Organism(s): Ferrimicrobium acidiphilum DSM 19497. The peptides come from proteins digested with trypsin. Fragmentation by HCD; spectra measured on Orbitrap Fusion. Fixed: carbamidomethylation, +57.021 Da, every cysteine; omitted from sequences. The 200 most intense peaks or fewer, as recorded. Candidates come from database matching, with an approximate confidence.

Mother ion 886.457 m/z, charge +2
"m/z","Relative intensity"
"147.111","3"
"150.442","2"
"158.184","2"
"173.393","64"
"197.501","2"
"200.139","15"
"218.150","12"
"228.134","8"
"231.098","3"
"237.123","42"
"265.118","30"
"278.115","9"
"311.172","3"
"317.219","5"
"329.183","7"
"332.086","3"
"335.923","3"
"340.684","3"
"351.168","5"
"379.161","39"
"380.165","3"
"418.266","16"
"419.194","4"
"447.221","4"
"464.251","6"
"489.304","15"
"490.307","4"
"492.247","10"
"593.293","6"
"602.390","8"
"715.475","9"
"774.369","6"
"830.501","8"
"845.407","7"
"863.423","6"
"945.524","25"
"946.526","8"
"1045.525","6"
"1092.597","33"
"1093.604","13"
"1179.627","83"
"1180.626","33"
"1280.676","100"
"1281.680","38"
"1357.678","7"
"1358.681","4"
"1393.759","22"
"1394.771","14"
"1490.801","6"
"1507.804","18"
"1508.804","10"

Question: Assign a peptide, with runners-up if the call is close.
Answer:
1) TYNLTSFDDLLATVAK - firm

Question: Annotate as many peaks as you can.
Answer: 1280.676 [y12], 1179.627 [y11], 237.123 [a2], 379.161 [b3], 1281.680 [y12 M+1], 1092.597 [y10], 1180.626 [y11 M+1], 265.118 [b2], 945.524 [y9], 1393.759 [y13], 1507.804 [y14], 418.266 [y4], 489.304 [y5], 200.139 [y2-H2O], 1394.771 [y13 M+1], 1093.604 [y10 M+1], 218.150 [y2], 1508.804 [y14 M+1], 492.247 [b4], 278.115 [int YN], 715.475 [y7], 602.390 [y6], 830.501 [y8], 946.526 [y9 M+1], 228.134 [int NL], 329.183 [int NLT], 464.251 [a4], 593.293 [b5], 317.219 [y3], 351.168 [a3], 490.307 [y5 M+1], 380.165 [b3 M+1], 311.172 [int NLT-H2O], 147.111 [y1]

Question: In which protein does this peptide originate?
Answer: Neutral endopeptidase (pepO, A0A0D8FS07), residues 218 to 233.

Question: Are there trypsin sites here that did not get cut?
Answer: None present.

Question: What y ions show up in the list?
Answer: y1, y2, y3, y4, y5, y6, y7, y8, y9, y10, y11, y12, y13 and y14.